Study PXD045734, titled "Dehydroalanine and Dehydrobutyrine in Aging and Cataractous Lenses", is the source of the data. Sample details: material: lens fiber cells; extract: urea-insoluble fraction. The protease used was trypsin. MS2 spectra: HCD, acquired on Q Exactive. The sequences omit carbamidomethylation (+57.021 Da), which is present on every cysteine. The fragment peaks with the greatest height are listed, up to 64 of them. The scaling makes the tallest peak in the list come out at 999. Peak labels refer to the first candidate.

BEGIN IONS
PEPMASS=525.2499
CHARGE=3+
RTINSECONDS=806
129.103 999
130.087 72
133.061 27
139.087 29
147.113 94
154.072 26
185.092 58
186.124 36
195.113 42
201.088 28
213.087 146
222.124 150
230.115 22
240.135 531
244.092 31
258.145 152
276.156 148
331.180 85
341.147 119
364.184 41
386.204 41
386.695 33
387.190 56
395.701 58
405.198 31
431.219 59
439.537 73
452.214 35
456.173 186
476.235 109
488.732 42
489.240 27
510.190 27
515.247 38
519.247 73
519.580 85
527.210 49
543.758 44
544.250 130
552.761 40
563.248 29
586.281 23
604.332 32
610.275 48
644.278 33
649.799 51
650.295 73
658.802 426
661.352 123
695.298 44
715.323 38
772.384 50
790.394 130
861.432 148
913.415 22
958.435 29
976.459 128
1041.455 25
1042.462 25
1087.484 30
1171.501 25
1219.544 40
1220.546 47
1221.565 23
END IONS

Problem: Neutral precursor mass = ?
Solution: Evaluating 3 × (m/z − 1.00728) gives 1572.728 Da.

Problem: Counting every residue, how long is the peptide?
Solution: The peptide has 14 residues.

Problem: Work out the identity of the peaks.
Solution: 129.10 (y1-H2O+), 130.09 (y1-NH3+), 147.11 (y1+), 185.09 (internal PD-CO), 186.12 (internal GK), 201.09 (internal AE), 213.09 (internal PD), 240.14 (b2-H2O+), 244.09 (internal DQ), 258.15 (b2+), 276.16 (y2+), 331.18 (y6++), 341.15 (internal PDQ), 386.20 (internal AEGK), 386.70 (y7-H2O++), 387.19 (y3-H2O+), 395.70 (y7++), 405.20 (y3+), 431.22 (y8++), 439.54 (y12+++), 452.21 (b4-H2O+), 456.17 (internal PDQD), 476.24 (y4+), 488.73 (y9++), 519.25 (p-H2O+++), 519.58 (p-NH3+++), 527.21 (internal PDQDA), 543.76 (y10-H2O++), 544.25 (y10-NH3++), 552.76 (y10++), 604.33 (y5+), 610.28 (y11++), 649.80 (b12++), 650.30 (y12-NH3++), 658.80 (y12++), 661.35 (y6+), 695.30 (b6-H2O+), 772.38 (y7-H2O+), 790.39 (y7+), 861.43 (y8+), 976.46 (y9+), 1087.48 (y10-NH3+), 1219.54 (y11+), 1220.55 (y11+ iso1)

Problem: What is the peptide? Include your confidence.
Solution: EKPDQDAEGKAEEK (confidence 99%)